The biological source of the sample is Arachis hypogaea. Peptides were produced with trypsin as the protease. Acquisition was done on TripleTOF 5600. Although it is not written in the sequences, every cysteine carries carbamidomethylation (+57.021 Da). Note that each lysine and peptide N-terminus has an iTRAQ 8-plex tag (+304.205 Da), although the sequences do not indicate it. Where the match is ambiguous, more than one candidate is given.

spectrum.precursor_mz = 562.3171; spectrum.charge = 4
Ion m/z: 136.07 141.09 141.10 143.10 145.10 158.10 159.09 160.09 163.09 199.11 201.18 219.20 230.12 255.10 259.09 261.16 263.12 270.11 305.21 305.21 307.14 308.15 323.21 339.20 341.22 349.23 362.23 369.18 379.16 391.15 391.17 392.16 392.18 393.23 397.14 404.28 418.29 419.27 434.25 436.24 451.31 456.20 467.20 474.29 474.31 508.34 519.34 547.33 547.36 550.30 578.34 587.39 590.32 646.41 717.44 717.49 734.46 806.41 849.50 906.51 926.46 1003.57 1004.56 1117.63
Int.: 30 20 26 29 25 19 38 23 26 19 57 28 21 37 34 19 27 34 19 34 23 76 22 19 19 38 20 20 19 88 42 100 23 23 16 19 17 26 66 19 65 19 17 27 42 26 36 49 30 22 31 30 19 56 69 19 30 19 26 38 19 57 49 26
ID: ELVALGGANNPGDFISVLR
Reliability: 90%
Modifications: only the fixed ones | Elemental formula: C93[13C]7H164N27[15N]O30 | Monoisotopic mass: 2245.2373 Da | Precursor error: +0.9 ppm | Bond coverage: 7 of 18 | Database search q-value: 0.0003
Peak assignments:
  158.10 y1-NH3
  270.11 internal PGD
  305.21 cleaved tag
  434.25 b1
  519.34 a2
  550.30 y10-H2O 2+
  587.39 y5
  646.41 b3
  717.44 b4
  734.46 y6
  906.51 y8
  1003.57 y9